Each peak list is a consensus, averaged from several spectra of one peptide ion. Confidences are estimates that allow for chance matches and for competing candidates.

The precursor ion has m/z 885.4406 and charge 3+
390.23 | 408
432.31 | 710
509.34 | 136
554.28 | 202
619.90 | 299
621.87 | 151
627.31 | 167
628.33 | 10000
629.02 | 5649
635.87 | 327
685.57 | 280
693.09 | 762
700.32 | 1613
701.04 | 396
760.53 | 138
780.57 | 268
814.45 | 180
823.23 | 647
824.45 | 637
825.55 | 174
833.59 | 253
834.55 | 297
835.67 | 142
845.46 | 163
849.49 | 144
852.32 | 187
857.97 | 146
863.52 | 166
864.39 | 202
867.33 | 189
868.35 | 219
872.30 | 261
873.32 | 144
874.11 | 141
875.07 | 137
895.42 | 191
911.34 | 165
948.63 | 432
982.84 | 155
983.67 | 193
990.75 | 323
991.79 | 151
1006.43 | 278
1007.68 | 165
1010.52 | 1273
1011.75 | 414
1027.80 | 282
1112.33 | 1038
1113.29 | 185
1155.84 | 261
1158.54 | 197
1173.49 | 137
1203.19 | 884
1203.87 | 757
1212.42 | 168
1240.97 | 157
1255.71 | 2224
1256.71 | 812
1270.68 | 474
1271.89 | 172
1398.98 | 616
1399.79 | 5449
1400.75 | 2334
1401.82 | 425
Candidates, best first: {"(itraq8)-GFTGIDDPYEPPLNC(cam)EISLGR": 0.99}
Monoisotopic mass: 2653.3001 Da
Intensity explained: 64%
Protein match: Adenylyl-sulfate kinase 1, chloroplastic (APK1, Q43295)
Residues: 231-251
Protein's organism: Arabidopsis thaliana
Explained peaks: 432.31 = y4, 628.33 = y11++, 693.09 = y12++, 700.32 = b10++, 780.57 = b5, 823.23 = y14++, 834.55 = y7, 835.67 = y7 isotope, 948.63 = y8, 1010.52 = b7, 1112.33 = b17++, 1155.84 = b18++, 1203.19 = b19-H2O++, 1255.71 = y11, 1256.71 = y11 isotope, 1270.68 = b9, 1399.79 = b10, 1400.75 = b10 isotope

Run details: This one is from Arabidopsis thaliana. Fragmentation was done with CID. Fragment masses are of low resolution, good to about 0.5 m/z.